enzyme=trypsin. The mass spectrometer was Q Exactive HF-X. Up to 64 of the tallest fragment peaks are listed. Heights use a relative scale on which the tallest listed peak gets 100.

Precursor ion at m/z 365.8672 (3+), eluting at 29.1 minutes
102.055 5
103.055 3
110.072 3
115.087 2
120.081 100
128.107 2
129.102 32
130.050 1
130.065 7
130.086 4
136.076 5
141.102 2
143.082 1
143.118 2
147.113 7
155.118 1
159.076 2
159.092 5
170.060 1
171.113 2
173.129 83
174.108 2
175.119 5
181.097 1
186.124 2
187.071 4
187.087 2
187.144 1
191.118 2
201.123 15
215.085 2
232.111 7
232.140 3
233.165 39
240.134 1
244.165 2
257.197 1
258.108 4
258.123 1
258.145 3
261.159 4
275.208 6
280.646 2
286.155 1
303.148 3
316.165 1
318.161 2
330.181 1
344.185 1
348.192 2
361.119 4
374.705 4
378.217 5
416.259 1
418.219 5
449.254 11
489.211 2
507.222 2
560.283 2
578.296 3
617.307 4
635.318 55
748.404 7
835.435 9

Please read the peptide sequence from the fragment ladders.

The precursor appears at m/z 365.8672 with charge 3+; its neutral mass is 1094.580 Da.

The y series is read from the C-terminus and starts from water plus a proton (19.018):
y1 147.113: +128.095 = K
y2 275.208: +128.095 = K
y3 378.217: +103.009 = C
y4 449.254: +71.037 = A
y5 578.296: +129.042 = E
y6 635.318: +57.022 = G
y7 748.404: +113.086 = L/I
y8 835.435: +87.031 = S
From the final y ion to the whole peptide (MH+): 260.15 = perhaps F + L/I (order unknown)

Reading the b ions from the N-terminus, with a proton (1.007) as the start:
b2 261.159: +260.152 = perhaps F + L/I (order unknown)
b3 348.192: +87.033 = S

Reading, N- to C-terminus: <gap 260.152>SLGEACKK (unresolved stretches are given as masses). L = Leu or Ile.

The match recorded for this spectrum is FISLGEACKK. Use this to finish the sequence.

260.152: FI, 260.152 by calculation
Total: 1094.579 Da calculated, 1094.580 Da from the precursor.

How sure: firm
Explained peaks: y1 (147.113); y2 (275.208); y3 (378.217); y4 (449.254); y5 (578.296); y6 (635.318); y6++ (318.161); y7 (748.404); y7++ (374.705); y8 (835.435); y8++ (418.219); b2 (261.159); b3 (348.192); y1-H2O (129.102); y1-NH3 (130.086); y2-H2O (257.197); y3-NH3++ (181.097); y5-H2O (560.283); y5-H2O++ (280.646); y6-H2O (617.307); b3-H2O (330.181); a2 (233.165); int(LG-CO) (143.118); int(GE-CO) (159.076); int(LG) (171.113); int(IS-CO) (173.129); int(GE) (187.071); int(IS) (201.123); int(CK) (232.111); int(SLG-H2O) (240.134); int(GEA) (258.108); int(SLG) (258.145); int(ACK) (303.148); int(GEAC) (361.119); Imm-E (102.055); Imm-F (120.081)